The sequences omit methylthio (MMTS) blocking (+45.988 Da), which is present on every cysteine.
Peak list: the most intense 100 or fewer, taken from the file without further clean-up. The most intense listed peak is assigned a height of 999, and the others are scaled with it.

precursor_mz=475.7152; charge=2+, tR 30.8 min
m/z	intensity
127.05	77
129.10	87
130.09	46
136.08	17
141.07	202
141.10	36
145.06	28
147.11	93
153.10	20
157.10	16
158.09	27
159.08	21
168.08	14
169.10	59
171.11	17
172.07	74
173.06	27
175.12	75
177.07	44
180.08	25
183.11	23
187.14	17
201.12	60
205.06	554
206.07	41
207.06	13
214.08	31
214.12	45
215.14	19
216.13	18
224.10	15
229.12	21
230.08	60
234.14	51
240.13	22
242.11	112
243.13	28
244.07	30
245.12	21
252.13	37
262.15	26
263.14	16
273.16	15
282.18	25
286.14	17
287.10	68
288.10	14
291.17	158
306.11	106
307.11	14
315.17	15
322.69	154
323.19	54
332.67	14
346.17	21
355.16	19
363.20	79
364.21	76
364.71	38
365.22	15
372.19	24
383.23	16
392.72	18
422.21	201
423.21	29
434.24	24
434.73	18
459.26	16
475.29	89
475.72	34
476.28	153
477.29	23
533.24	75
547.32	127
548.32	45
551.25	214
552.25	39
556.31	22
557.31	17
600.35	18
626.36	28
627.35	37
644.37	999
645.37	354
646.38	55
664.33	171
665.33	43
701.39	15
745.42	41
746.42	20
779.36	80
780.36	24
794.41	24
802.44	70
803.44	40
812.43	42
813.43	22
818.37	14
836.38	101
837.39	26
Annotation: 129.10 y1-H2O, 130.09 y1-NH3, 147.11 y1, 172.07 b3, 216.13 y2-H2O, 230.08 internal GGD, 234.14 y2, 273.16 y3-H2O, 286.14 internal GDL, 287.10 b4, 288.10 b4 13C, 291.17 y3, 332.67 y6++, 422.21 y4, 423.21 y4 13C, 533.24 y5-H2O, 551.25 y5, 552.25 y5 13C, 664.33 y6, 665.33 y6 13C, 779.36 y7, 780.36 y7 13C, 818.37 y8-H2O, 836.38 y8, 837.39 y8 13C
Interpretation: GGGDLEMGSK [high]
Modifications: none; Molecular formula: C37H63N11O16S; Mass error: -1.7 ppm; Backbone bonds with an ion: 8 of 9; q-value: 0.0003; Observed mass: 949.416 Da; Residues whose order the peaks leave open: none
Likely interfering peptide: M(+15.99)GTPALTSR (2+, m/z 475.24): 175.12 y1, 205.06 b2, 306.11 b3, 363.20 y3, 476.28 y4, 547.32 y5, 644.37 y6, 745.42 y7, 802.44 y8

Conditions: Sample: Marchantia polymorpha. Digestion was done with trypsin. MS instrument: Orbitrap Exploris 480 | fragmentation: HCD.